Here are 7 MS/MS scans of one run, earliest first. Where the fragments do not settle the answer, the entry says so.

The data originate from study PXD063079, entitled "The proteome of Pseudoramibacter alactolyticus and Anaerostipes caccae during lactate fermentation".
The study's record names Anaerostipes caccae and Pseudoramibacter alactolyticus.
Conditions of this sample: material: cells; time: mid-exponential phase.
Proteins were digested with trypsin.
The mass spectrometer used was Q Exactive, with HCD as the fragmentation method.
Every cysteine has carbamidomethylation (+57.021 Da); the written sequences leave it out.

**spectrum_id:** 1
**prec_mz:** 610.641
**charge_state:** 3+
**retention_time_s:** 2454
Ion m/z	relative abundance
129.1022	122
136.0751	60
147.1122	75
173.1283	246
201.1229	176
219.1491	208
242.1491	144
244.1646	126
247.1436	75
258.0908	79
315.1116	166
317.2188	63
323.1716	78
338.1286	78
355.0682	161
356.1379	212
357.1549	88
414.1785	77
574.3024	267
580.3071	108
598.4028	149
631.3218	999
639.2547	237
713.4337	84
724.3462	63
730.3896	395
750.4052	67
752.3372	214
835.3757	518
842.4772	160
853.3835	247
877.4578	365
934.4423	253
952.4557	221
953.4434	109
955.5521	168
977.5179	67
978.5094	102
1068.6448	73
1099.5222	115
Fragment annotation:
631.3218  y6
835.3757  b8-H2O
730.3896  y7
877.4578  y8
574.3024  y5
934.4423  b9-H2O
853.3835  b8
639.2547  b6
952.4557  b9
752.3372  b7
356.1379  b3
219.1491  int VF-CO
201.1229  y2-NH3
315.1116  int GPC
129.1022  y1-H2O
1099.5222  b10
258.0908  int PC
338.1286  b3-H2O
414.1785  int VGPC
247.1436  int VF
147.1122  y1
317.2188  y3
724.3462  a7
Ranking:
* SMHPDALTVFVGPCVAK isolated at M+1 (confidence 99%)
Chemical formula: C81H129N21O23S2

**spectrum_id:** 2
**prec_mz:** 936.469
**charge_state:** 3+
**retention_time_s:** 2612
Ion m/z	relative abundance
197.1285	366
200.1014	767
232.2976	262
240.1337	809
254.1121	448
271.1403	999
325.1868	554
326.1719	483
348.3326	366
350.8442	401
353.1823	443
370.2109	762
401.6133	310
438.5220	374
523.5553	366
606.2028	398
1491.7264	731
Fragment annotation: no assignments
Ranking: unassigned

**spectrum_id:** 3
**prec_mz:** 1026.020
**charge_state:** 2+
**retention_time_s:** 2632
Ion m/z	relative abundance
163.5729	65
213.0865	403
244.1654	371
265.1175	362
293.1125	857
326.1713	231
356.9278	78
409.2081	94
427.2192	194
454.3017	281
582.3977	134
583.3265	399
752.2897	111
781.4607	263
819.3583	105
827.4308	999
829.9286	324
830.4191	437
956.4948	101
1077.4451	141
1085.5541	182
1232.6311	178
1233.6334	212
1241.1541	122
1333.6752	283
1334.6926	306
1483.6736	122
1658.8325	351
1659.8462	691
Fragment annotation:
293.1125  b2
1659.8462  y14 M+1
244.1654  y2
265.1175  a2
1658.8325  y14
829.9286  y14(2+)
1333.6752  y11
454.3017  y4
326.1713  int EVP
1233.6334  y10 M+1
427.2192  int PDIT
1085.5541  y9
1232.6311  y10
582.3977  y5
Ranking:
* YEVPDITFEDMQKPLPK isolated at M+1 (confidence 99%)
Chemical formula: C94H144N20O29S

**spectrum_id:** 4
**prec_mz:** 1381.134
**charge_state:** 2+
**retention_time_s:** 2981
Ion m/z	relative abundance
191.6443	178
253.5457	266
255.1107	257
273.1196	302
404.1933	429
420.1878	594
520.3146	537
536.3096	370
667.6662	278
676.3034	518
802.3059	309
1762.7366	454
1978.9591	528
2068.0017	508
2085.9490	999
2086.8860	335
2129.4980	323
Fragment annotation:
2085.9490  y19
420.1878  b4
676.3034  b6
1762.7366  y16
404.1933  int QFQ
536.3096  y4
273.1196  b3
255.1107  b3-H2O
Ranking:
* GSQFQQPLLEFSGACAGCGETP(ox)YIK (confidence 30%)

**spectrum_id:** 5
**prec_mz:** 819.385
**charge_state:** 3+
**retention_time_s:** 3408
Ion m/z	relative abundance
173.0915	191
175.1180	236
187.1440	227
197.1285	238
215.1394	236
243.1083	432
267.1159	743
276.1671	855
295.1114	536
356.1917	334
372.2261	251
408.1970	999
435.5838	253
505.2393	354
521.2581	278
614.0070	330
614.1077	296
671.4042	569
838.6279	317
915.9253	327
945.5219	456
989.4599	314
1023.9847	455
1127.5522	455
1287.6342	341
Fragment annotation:
408.1970  b3
276.1671  y2
267.1159  a2
295.1114  b2
1023.9847  y18(2+)
1127.5522  y10
505.2393  y5
175.1180  y1
Ranking:
* M(ox)FLAFLCDALEHEKLDGGDTR isolated at M+2 (confidence 90%)
Chemical formula: C106H164N28O35S2

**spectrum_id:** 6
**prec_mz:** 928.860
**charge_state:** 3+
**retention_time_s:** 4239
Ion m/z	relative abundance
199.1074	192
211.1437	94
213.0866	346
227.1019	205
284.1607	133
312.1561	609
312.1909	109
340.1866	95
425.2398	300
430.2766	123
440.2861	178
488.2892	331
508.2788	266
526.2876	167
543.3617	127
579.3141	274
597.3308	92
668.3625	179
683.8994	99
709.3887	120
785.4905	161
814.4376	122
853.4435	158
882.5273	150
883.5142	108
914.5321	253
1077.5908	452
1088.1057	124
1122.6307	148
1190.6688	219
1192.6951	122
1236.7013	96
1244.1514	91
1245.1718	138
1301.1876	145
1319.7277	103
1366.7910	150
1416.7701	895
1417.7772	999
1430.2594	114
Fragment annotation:
1417.7772  y12 M+1
1416.7701  y12
1077.5908  y9
914.5321  y8
1190.6688  y10
199.1074  b2
440.2861  b4
785.4905  y7
1366.7910  b12
882.5273  b8
1122.6307  b10-NH3
543.3617  y5
430.2766  y4
312.1909  b3
1319.7277  y11
683.8994  b12(2+)
340.1866  int LPE
Ranking:
* TPLKIESIKENLPEIYEELIAIAR isolated at M+2 (confidence 99%)
Chemical formula: C127H212N30O39

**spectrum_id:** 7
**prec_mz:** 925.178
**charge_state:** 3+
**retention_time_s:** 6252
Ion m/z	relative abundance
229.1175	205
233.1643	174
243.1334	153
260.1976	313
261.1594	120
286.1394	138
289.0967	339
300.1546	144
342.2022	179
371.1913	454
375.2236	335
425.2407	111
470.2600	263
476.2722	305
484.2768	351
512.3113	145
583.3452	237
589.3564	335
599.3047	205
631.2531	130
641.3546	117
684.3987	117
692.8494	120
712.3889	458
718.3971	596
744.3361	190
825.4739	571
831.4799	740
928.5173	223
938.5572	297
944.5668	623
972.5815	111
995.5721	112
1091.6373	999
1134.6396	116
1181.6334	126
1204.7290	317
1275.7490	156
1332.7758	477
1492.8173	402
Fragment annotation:
1091.6373  y9
831.4799  y7
944.5668  y8
718.3971  y6
825.4739  b8
1332.7758  y12
712.3889  b7
371.1913  b4
1492.8173  y13
484.2768  b5
289.0967  int CGA
589.3564  y5
375.2236  y3
1204.7290  y10
260.1976  y2
476.2722  y4
938.5572  b9
583.3452  b6
229.1175  int ID
342.2022  int IDL
233.1643  int LF-CO
1275.7490  y11
243.1334  int EL
300.1546  int AID
286.1394  int GEV
1181.6334  b12
261.1594  int LF
995.5721  b10
Ranking:
* AAIDLVELLGGEVCGALFLIELTDLK isolated at M+1 (confidence 99%)
Chemical formula: C126H210N28O39S